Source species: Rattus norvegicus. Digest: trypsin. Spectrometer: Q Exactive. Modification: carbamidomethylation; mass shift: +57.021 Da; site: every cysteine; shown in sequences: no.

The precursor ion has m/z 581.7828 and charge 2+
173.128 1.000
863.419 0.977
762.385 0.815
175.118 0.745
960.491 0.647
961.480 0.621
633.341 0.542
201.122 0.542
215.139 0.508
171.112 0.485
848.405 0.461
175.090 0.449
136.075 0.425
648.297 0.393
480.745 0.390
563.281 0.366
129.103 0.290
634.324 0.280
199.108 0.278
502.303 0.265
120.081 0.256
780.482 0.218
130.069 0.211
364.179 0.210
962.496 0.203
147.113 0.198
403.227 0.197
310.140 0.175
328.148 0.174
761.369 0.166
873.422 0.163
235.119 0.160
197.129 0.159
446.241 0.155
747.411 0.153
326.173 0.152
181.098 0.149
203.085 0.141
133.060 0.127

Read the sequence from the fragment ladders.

Precursor m/z 581.7828 at 2+ works out to 1161.551 Da neutral mass.

The y series goes from the C-terminus, and its starting value is water plus a proton (19.018):
y1 175.118: +156.100 = R
y3 403.227: +228.109 = possibly D + L/I, or E + V, or M + P (order not shown)
y4 502.303: +99.076 = V
y5 633.341: +131.038 = M
y6 762.385: +129.044 = E
y7 863.419: +101.034 = T
y8 960.491: +97.072 = P
Step from the last y ion to MH+: 202.07 = possibly A + M, or D + S (order not shown)

Beginning at a proton (1.007), read the b ions from the N-terminus:
b2 203.085: +202.078 = possibly A + M, or D + S, or T + T (order not shown)
b ion 873.422: +670.337 = residues left unassigned
From the final b ion to the full peptide (MH+, water subtracted): 271.13 = possibly D + R (order not shown)

b 873.422 plus y 403.227 differs from the neutral mass plus two protons by 113.08 = L/I
b 873.422 plus y 175.118 differs from the neutral mass plus two protons by 115.03 = D

So far the sequence reads {202.078}PTEMVLDR, with masses in place of the unread parts. L stands for leucine or isoleucine, which have the same mass.

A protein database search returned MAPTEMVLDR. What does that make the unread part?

202.078: MA, 202.078 by calculation
Peptide mass: 1161.552 Da (calculated).

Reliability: 0.99
What each peak is:
  175.118 y1+ +R
  403.227 y3+ +LD
  502.303 y4+ +V
  633.341 y5+ +M
  762.385 y6+ +E
  863.419 y7+ +T
  960.491 y8+ +P
  480.745 y8++
  203.085 b2+ +MA
  873.422 b8+
  175.090 a2+
  310.140 internal PTE-H2O
  328.148 internal PTE